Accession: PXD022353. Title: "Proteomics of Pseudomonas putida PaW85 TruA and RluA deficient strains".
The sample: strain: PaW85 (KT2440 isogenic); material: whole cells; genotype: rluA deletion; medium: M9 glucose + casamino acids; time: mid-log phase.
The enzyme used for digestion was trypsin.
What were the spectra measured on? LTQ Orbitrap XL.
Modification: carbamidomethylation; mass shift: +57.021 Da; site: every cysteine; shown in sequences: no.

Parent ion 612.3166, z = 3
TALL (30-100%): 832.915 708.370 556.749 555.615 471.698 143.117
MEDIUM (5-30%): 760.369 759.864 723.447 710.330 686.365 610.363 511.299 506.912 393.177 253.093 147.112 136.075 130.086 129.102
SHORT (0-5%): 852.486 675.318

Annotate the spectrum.
129.102	y1-H2O
130.086	y1-NH3
143.117	a2
147.112	y1
511.299	y5
555.615	y14+++
556.749	b9++
610.363	y6
686.365	b6
723.447	y7
759.864	b13++
760.369	b13++ M+1
832.915	y14++
852.486	y8

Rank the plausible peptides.
GLPFRDCHEIVGHAVK [confident, 99%]